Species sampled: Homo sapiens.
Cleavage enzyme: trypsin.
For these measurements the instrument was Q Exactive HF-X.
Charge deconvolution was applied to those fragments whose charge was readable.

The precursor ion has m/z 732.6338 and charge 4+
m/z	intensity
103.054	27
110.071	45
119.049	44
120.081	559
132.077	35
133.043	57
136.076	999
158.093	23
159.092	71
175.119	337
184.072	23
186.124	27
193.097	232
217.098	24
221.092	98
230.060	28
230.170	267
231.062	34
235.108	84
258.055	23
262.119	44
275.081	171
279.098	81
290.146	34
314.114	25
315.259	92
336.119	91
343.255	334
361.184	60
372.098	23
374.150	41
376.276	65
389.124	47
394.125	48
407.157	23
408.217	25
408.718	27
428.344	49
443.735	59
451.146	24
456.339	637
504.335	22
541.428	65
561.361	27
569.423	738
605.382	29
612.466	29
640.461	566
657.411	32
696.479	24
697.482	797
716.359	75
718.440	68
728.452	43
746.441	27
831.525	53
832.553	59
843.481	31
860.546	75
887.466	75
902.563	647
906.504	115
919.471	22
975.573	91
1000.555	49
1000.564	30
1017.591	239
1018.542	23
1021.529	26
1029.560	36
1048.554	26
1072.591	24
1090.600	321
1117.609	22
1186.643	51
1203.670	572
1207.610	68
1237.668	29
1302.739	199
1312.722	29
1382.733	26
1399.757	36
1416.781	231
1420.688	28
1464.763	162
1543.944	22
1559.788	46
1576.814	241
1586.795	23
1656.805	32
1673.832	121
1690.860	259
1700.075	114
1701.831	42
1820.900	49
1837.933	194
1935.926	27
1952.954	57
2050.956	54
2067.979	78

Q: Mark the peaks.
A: y1 = 175.119, y2 = 290.146, y3 = 361.184, y4 = 718.440, y5 = 831.525, y6 = 902.563, y7 = 1017.591, y8 = 1203.670, y9 = 1302.739, y10 = 1416.781, y11 = 1576.814, y12 = 1690.860, y13 = 1837.933, y13(2+) = 919.471, y14 = 1952.954, y15 = 2067.979, b1 = 343.255, b2 = 456.339, b3 = 569.423, b4 = 640.461, b5 = 697.482, b6 = 860.546, b7 = 975.573, b8 = 1090.600, b9 = 1237.668, y1-NH3 = 158.093, y7-NH3 = 1000.564, y8-NH3 = 1186.643, y10-NH3 = 1399.757, y11-NH3 = 1559.788, y12-NH3 = 1673.832, y13-NH3 = 1820.900, y14-NH3 = 1935.926, y15-NH3 = 2050.956, b8-H2O = 1072.591, a1 = 315.259, a2 = 428.344, a3 = 541.428, a4 = 612.466, a6 = 832.553, internal-GY-CO = 193.097, internal-GY = 221.092, internal-DD = 231.062, internal-FN = 262.119, internal-NC(+57.02) = 275.081, internal-YD = 279.098, internal-GYD = 336.119, internal-C(+57.02)NV = 374.150, internal-NC(+57.02)N = 389.124, internal-YDD = 394.125, internal-AGYD = 407.157, internal-GYDD = 451.146, internal-DALK(+229.16) = 657.411, F immonium = 120.081, C(cam) immonium = 133.043, Y immonium = 136.076, W immonium = 159.092, cleaved tag = 230.170

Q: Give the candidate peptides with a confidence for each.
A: (+229.16)-LLLAGYDDFNC(+57.02)NVWDALK(+229.16)ADR
Confidence in the match: 0.99
Other contenders: n/a